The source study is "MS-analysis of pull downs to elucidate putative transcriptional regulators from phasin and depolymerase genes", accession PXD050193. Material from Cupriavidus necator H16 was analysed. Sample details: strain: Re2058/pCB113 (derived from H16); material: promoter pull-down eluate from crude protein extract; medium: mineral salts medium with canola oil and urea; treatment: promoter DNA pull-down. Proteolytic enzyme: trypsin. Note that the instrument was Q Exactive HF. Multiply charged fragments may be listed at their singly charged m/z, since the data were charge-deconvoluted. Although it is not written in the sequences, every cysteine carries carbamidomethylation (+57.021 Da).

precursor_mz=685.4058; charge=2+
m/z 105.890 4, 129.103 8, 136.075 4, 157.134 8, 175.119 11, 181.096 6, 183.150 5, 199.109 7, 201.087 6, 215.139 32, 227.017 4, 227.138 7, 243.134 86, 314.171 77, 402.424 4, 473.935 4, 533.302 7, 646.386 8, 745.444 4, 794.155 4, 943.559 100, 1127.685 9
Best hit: IEALPTVLSAVTR
How sure: confident
Other possibilities: none close
Elemental formula: C61H108N16O19; Theoretical neutral mass: 1368.7977 Da; Cleavages seen: 7 of 12; From protein: Homoserine dehydrogenase (thrA, Q0K9F8); Measured neutral mass: 1368.797 Da; Order not shown by the fragments: I1-E2, P5-T6, S9-T12
Marked peaks:
* 943.559 = y9
* 243.134 = b2
* 314.171 = b3
* 215.139 = a2
* 175.119 = y1
* 1127.685 = y11
* 646.386 = y6
* 199.109 = int. PT
* 533.302 = y5
* 201.087 = int. EA
* 181.096 = int. PT-H2O
* 745.444 = y7